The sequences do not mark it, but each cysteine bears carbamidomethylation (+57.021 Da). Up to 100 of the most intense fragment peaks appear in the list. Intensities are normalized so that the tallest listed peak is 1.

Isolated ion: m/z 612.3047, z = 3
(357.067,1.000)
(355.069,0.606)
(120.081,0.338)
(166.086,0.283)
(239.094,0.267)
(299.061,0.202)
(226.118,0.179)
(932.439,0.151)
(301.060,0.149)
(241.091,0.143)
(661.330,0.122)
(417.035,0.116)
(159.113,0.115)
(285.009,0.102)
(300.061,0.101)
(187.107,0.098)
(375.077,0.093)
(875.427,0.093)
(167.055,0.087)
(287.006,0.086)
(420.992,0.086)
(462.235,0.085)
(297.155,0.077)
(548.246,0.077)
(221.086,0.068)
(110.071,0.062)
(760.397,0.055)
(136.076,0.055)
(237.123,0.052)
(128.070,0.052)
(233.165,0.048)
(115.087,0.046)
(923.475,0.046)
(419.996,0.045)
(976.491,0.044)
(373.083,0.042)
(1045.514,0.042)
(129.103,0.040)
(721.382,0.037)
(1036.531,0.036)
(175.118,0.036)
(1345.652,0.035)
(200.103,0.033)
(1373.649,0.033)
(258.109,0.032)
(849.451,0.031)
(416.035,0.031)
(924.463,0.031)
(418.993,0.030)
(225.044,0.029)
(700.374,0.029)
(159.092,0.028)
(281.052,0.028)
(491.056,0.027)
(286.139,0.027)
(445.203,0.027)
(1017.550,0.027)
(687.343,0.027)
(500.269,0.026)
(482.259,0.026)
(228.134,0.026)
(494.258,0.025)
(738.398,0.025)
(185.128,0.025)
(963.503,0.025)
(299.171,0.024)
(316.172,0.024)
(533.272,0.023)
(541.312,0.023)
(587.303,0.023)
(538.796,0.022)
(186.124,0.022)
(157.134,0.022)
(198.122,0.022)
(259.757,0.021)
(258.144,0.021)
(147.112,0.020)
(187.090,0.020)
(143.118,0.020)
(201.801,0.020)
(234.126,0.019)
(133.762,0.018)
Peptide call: FREDIVDGLEQAPQAF [high, 95%]
Modifications: none
Chemical formula: C82H123N21O27
Intensity explained: 22%
Bond coverage: 9 of 15
Measured neutral mass: 1833.892 Da
Peptide ends: one end was not made by the enzyme
Order not fixed by the main ion series: F1-D4, L9-Q11, P13-Q14
Fragment assignments:
- 120.081: immonium F
- 166.086: y1
- 237.123: y2
- 286.139: int(DGL)
- 297.155: int(QAP)
- 445.203: y4-NH3
- 462.235: y4
- 533.272: y5
- 548.246: b4
- 661.330: b5
- 687.343: b12^2+
- 760.397: b6
- 875.427: b7
- 932.439: b8

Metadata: Cleavage enzyme: trypsin. The spectra come from Q Exactive, and fragmentation was by HCD.